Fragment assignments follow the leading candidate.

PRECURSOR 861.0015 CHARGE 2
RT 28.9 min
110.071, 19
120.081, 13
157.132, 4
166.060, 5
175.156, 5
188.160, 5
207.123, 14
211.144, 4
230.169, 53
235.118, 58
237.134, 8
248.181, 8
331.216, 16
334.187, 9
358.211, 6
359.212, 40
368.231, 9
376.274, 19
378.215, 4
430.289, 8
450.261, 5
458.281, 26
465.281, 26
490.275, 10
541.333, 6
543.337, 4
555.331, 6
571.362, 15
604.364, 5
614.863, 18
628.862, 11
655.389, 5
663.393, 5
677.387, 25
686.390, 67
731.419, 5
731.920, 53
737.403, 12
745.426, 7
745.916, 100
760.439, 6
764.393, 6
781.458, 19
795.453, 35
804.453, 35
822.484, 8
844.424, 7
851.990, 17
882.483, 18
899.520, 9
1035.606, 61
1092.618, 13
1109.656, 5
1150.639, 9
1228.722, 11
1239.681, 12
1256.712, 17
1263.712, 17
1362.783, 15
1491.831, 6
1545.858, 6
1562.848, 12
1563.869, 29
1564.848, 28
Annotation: 368.231: y3, 465.281: y4, 822.484: y7, 1035.606: y9, 1150.639: y10, 1263.712: y11, 1362.783: y12, 359.212: b1, 458.281: b2, 571.362: b3, 686.390: b4, 899.520: b6, 450.261: b6 2+, 1109.656: b8, 555.331: b8 2+, 1256.712: b9, 628.862: b9 2+, 677.387: b10 2+, 745.916: b11 2+, 795.453: b12 2+, 882.483: b6-NH3, 490.275: b7-NH3 2+, 1092.618: b8-NH3, 1239.681: b9-NH3, 737.403: b11-NH3 2+, 331.216: a1, 430.289: a2, 1228.722: a9, 851.990: parent-H2O 2+, 207.123: PH-CO internal, 211.144: PL internal, 235.118: PH internal, 237.134: HV internal, 334.187: PHV internal, 358.211: PLF internal, 110.071: Imm-H, 120.081: Imm-F, 230.169: cleaved tag
Ranked matches:
* (+229.16)-EVLDGRPLFPHVL (99%)
PTMs: a TMT 6/10/11-plex tag on the N-terminus
Formula: C78[13C]4H130N19[15N]O20
Explained intensity: 72%
Bond coverage: 10 of 12
Source protein: Heterogeneous nuclear ribonucleoprotein U (HNRNPU, A0A8V0XYP5)

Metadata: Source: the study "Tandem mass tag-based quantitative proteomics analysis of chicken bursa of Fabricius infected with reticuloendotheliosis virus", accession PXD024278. Source species: Gallus gallus. Recorded for this sample: strain: specific-pathogen-free chicken; material: bursa of Fabricius; fraction: 5. enzyme=trypsin. For these measurements the instrument was Q Exactive Plus and fragmentation was done by HCD.